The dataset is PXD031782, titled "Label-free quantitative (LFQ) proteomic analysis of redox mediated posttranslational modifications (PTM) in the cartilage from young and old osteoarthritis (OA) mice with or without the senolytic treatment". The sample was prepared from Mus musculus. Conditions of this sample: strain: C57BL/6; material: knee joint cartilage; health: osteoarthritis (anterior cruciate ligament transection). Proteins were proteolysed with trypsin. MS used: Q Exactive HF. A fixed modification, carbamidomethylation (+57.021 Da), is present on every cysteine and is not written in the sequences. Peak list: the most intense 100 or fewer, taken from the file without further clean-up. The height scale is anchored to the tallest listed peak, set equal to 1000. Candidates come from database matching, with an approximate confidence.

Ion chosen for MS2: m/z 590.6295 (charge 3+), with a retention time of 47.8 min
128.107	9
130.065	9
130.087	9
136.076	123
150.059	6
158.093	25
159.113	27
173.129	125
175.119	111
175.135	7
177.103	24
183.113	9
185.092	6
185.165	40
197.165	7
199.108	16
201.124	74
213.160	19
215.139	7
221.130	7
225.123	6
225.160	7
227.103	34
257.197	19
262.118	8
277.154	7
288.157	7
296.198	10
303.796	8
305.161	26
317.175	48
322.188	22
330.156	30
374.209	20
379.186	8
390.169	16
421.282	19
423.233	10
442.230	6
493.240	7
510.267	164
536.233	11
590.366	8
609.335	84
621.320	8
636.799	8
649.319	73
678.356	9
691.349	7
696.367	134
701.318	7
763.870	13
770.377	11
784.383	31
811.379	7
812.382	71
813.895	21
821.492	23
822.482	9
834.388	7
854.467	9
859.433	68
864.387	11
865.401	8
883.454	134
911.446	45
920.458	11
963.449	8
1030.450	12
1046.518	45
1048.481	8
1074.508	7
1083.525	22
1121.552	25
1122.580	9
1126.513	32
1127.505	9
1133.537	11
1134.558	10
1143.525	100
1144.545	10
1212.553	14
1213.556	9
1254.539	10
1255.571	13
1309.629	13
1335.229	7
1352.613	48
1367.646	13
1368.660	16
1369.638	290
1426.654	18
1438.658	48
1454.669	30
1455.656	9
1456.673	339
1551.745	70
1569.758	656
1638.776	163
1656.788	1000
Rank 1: ISLSPEYVYSVSTFR and a sodium ion in place of a proton (+21.982 Da), position not fixed by the fragments (confidence 0.90)
From protein: Collagen alpha-3(VI) chain (Col6a3, E9PWQ3)
Position in protein: 1378-1392
Species: Mus musculus
Neutral mass: 1768.867 Da
Explained peaks: 136.076: Y immonium, 158.093: y1-NH3, 173.129: a2, 175.119: y1, 183.113: b2-H2O, 185.092: internal SP, 201.124: b2, 288.157: internal SLS, 296.198: b3-H2O, 305.161: y2-NH3, 322.188: y2, 423.233: y3, 493.240: y4-NH3, 510.267: y4, 609.335: y5, 621.320: a6, 636.799: y10 2+, 649.319: b6, 678.356: y6-H2O, 696.367: y6, 784.383: a7, 812.382: b7, 859.433: y7, 883.454: a8, 911.446: b8, 1046.518: a9, 1074.508: b9, 1143.525: b10-H2O, 1255.571: y10-NH3, 1352.613: y11-NH3, 1369.638: y11, 1438.658: y12-H2O, 1456.673: y12, 1551.745: y13-H2O, 1569.758: y13, 1638.776: y14-H2O, 1656.788: y14